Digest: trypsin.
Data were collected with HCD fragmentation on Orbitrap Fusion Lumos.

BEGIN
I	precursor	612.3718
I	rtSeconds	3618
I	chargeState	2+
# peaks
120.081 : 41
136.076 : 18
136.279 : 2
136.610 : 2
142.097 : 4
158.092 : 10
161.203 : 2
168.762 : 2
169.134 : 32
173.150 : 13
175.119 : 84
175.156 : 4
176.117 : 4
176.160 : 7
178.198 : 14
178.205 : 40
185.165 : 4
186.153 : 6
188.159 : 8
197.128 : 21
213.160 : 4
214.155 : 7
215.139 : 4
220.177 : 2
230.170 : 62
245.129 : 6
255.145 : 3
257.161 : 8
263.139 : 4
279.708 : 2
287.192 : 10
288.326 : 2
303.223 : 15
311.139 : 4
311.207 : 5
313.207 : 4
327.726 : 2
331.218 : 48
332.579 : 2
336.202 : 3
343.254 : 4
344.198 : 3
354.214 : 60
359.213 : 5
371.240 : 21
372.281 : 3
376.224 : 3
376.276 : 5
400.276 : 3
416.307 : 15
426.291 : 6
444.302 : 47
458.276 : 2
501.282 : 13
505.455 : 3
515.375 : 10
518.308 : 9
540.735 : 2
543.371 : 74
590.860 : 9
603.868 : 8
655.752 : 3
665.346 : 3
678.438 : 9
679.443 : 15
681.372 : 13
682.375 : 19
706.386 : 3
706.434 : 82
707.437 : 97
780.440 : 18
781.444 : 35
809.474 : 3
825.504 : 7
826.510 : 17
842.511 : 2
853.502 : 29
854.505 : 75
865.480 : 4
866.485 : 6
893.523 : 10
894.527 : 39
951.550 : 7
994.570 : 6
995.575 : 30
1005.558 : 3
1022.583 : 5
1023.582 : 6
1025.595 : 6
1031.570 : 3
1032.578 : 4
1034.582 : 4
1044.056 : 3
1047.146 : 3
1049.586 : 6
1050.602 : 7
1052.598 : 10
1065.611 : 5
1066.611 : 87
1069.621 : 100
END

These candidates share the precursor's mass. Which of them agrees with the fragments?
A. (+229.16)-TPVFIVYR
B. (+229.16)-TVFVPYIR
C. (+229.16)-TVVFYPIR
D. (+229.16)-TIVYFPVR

Choice D ((+229.16)-TIVYFPVR).

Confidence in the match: 99%
Matched peaks:
y1: 175.119
y3: 371.240
y4: 518.308
y5: 681.372
y6: 780.440
y7: 893.523
b1: 331.218
b2: 444.302
b3: 543.371
b4: 706.434
b5: 853.502
y1-NH3: 158.092
y2-NH3: 257.161
y3-NH3: 354.214
y4-NH3: 501.282
b2-H2O: 426.291
a1: 303.223
a2: 416.307
a3: 515.375
a4: 678.438
a5: 825.504
internal FPV: 344.198
internal IVY: 376.224
immonium F: 120.081
immonium Y: 136.076
intact tag: 230.170